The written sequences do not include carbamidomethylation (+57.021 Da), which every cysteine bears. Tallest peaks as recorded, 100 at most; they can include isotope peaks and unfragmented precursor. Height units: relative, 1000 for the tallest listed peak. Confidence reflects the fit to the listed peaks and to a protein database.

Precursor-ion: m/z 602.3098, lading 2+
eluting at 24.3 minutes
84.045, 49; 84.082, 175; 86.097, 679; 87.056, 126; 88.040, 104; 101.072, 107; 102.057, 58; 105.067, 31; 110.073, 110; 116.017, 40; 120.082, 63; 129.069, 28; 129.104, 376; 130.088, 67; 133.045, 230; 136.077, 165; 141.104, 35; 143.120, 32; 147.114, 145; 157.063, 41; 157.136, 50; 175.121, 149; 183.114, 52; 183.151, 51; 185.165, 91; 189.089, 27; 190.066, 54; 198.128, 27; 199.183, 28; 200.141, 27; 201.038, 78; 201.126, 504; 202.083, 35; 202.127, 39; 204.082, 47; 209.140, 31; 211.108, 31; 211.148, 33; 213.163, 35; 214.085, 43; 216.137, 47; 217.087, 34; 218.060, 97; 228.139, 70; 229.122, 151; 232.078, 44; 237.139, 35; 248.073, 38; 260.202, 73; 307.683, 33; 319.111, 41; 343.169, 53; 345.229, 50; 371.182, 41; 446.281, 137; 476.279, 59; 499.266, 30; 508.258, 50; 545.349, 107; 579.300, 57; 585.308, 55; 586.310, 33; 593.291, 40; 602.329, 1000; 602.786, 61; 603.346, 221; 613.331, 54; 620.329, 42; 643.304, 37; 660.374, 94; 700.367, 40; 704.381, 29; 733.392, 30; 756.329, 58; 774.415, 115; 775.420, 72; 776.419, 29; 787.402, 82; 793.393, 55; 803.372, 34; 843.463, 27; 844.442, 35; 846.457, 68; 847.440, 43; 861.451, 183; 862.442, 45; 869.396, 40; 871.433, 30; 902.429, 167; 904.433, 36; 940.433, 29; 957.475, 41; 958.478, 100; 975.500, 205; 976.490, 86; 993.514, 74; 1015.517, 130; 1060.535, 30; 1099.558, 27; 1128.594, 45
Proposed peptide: DLNSNDVTGLR, very strong
Mods: none
Monoisotopic mass: 1202.5891 Da
Error: +13.2 ppm
Bond coverage: 8 of 10
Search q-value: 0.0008
Source protein: Pre-mRNA-splicing regulator WTAP (WTAP, Q15007)
Position in protein: 46-56
Peptide ends: one end was not made by the enzyme
Matched peaks:
175.121 → y_1
345.229 → y_3
446.281 → y_4
545.349 → y_5
660.374 → y_6
774.415 → y_7
861.451 → y_8
975.500 → y_9
229.122 → b_2
343.169 → b_3
957.475 → y_9-H2O
958.478 → y_9-NH3
211.108 → b_2-H2O
88.040 → a_1
201.126 → a_2
86.097 → L/I immonium
87.056 → N immonium
202.127 → a_2 13C
775.420 → y_7 13C
776.419 → y_7 13C2

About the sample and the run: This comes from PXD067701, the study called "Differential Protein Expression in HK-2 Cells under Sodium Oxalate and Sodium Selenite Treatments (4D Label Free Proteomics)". Organism(s): Homo sapiens. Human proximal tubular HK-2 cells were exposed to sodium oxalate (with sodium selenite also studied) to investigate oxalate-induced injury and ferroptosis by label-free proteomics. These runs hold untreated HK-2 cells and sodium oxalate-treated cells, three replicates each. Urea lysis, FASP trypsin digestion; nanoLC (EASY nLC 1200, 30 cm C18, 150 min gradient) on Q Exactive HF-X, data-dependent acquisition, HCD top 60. Experimental condition: strain: HK-2; material: cells. Protease: trypsin. Tandem mass spectra were obtained by HCD.